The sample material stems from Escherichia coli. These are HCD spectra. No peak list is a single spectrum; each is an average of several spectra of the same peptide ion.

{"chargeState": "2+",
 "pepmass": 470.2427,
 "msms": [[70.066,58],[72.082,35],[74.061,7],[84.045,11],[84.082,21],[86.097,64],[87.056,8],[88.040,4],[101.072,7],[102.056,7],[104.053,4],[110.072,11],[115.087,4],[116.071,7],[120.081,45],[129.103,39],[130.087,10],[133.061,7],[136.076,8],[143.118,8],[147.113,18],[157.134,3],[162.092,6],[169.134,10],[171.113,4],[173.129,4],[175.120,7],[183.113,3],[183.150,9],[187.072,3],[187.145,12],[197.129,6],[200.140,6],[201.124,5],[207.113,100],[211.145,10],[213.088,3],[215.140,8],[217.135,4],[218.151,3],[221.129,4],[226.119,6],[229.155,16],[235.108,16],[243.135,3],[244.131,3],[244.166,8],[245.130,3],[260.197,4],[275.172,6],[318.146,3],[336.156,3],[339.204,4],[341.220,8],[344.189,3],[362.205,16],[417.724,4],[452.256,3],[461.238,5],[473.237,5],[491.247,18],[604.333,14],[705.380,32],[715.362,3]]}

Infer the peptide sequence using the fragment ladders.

The precursor ion at m/z 470.2427 carries charge 2+, so its neutral mass is 938.471 Da.

y series, C-terminal end first, starting from the mass of water plus a proton (19.018):
y1 147.113: +128.095 = K
y2 218.151: +71.038 = A
y3 275.172: +57.021 = G
y4 362.205: +87.033 = S
y5 491.247: +129.042 = E
y6 604.333: +113.086 = L/I
y7 705.380: +101.047 = T
What remains between the final y ion and the whole peptide (MH+)? 234.10 = tentatively A + Y, or F + S, or H + P, order unknown

b ladder, read from the N-terminal end, beginning with a proton (1.007):
b2 235.108: +234.101 = tentatively A + Y, or F + S, or H + P, order unknown
b3 336.156: +101.048 = T

Combined: (234.101 Da)TLESGAK. These steps give only the mass of each gap. Any L could be I.

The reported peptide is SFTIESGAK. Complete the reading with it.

Gap 234.101 -> SF (234.100)
The whole peptide comes to 938.471 Da, against 938.471 measured.

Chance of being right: 99%
Marked peaks: {"207.113": "a2", "86.097": "L/I immonium", "120.081": "F immonium", "129.103": "y1-H2O", "705.380": "y7", "84.082": "K-NH3 immonium", "491.247": "y5", "147.113": "y1", "235.108": "b2", "362.205": "y4", "604.333": "y6", "187.145": "internal-TI-CO", "84.045": "E-H2O immonium", "130.087": "y1-NH3", "215.140": "internal-TI", "102.056": "E immonium", "74.061": "T immonium", "200.140": "y2-H2O", "197.129": "internal-TI-H2O", "275.172": "y3", "473.237": "y5-H2O", "201.124": "y2-NH3", "461.238": "precursor-H2O(2+)", "417.724": "y8-H2O(2+)", "318.146": "b3-H2O", "243.135": "internal-IE", "344.189": "y4-H2O", "218.151": "y2", "336.156": "b3"}